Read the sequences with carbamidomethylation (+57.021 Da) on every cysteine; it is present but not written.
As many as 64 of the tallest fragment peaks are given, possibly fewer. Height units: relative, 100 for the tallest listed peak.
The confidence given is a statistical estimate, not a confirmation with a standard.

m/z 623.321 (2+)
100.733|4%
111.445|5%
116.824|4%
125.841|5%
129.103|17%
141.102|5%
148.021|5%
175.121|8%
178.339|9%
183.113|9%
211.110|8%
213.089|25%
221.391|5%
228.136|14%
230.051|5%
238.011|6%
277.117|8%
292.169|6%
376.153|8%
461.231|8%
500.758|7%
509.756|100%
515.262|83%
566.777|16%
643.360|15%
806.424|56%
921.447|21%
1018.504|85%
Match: INPDYKPNER
Confidence: confident
Mods: none; Chemical formula: C54H84N16O18; Intensity explained: 83%; Observed mass: 1244.627 Da; Residues whose order the peaks leave open: P7-E9
Matched peaks:
100.733|4% ?
111.445|5% ?
116.824|4% ?
125.841|5% ?
129.103|17% ?
141.102|5% ?
148.021|5% ?
175.121|8% y1
178.339|9% ?
183.113|9% ?
211.110|8% b2-NH3
213.089|25% int. PD
221.391|5% ?
228.136|14% b2
230.051|5% ?
238.011|6% ?
277.117|8% ?
292.169|6% int. YK
376.153|8% int. PDY
461.231|8% y7++
500.758|7% ?
509.756|100% y8++
515.262|83% y4
566.777|16% y9++
643.360|15% y5
806.424|56% y6
921.447|21% y7
1018.504|85% y8

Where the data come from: The peptides come from proteins digested with trypsin. The instrument was Orbitrap Fusion Lumos, and the fragmentation method was HCD.